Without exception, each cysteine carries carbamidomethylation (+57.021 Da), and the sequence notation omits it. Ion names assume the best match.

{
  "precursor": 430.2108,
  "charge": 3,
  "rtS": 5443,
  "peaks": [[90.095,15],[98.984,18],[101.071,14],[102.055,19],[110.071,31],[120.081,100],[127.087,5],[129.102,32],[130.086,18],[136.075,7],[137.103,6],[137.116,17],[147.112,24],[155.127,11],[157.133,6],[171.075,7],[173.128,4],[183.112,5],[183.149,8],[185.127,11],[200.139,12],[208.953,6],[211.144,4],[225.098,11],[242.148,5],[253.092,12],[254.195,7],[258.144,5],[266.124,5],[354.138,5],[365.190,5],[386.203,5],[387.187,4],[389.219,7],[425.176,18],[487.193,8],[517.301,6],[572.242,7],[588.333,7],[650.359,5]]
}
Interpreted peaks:
| m/z | ion |
|---|---|
| 147.112 | y(1) +K |
| 517.301 | y(4) +LQQ[+0.9840] |
| 588.333 | y(5) +A |
| 225.098 | b(2) +HS |
| 354.138 | b(3) +E |
| 425.176 | b(4) +A |
| 572.242 | b(5) +F |
| 129.102 | y(1)-18 |
| 130.086 | y(1)-17 |
| 258.144 | y(2)-18 |
| 386.203 | y(3)-18 |
| 387.187 | y(3)-17 |
| 157.133 | int AL-28 |
| 185.127 | int AL |
| 242.148 | int LQ |
| 101.071 | immonium Q |
| 102.055 | immonium E |
| 110.071 | immonium H |
| 120.081 | immonium F |
Leading candidate: HSEAFEALQQ[+0.9840]K (confidence 0.75); HSEAFEALQ[+0.9840]QK (confidence 0.20)
The site of the modification is ambiguous.
Protein: Cytoskeleton-associated protein 4 (CKAP4, Q07065); Location: 395-405; Observed mass: 1287.611 Da

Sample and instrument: The sample comes from Homo sapiens. Peptides were generated by digestion with trypsin. Ion dissociation was performed by HCD.